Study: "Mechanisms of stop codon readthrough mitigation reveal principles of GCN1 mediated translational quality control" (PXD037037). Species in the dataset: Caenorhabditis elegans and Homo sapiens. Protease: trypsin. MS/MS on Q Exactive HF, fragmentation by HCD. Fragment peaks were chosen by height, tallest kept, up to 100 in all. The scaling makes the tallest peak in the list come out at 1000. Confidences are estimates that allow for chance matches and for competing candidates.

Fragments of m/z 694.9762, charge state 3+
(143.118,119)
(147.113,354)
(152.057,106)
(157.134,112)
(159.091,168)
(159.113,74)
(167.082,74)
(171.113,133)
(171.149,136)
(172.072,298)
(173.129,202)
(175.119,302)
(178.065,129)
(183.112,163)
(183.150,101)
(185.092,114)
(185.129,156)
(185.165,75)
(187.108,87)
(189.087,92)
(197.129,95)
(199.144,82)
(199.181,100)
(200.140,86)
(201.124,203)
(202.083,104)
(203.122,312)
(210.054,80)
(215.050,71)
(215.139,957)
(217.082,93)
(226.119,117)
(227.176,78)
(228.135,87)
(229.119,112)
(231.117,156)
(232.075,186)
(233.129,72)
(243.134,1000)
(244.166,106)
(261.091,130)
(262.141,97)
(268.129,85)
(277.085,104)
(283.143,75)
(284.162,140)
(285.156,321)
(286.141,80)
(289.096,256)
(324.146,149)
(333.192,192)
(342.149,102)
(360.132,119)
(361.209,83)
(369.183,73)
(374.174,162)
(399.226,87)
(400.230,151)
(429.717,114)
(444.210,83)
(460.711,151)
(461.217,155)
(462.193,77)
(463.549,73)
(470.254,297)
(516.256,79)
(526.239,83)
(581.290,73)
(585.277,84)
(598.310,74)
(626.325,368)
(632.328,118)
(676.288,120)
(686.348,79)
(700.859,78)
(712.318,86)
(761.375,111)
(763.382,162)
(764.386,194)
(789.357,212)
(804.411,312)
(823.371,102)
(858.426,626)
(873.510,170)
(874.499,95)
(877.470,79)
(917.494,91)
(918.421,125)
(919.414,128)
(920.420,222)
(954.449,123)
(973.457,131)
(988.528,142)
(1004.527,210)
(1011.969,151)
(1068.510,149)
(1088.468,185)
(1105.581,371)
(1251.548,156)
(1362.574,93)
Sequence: LEMVAC(cam)QYDDPYQHWK (0.99)
PTMs: carbamidomethylation on C6
Elemental formula: C93H131N23O28S2
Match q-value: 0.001
Peaks accounted for: 147.113 (y1) | 333.192 (y2) | 470.254 (y3) | 598.310 (y4) | 761.375 (y5) | 858.426 (y6) | 429.717 (y6(2+)) | 973.457 (y7) | 1251.548 (y9) | 243.134 (b2) | 374.174 (b3) | 1362.574 (y10-NH3) | 215.139 (a2) | 360.132 (int. AC(cam)Q) | 526.239 (int. PYQH) | 712.318 (int. PYQHW) | 159.091 (immonium W)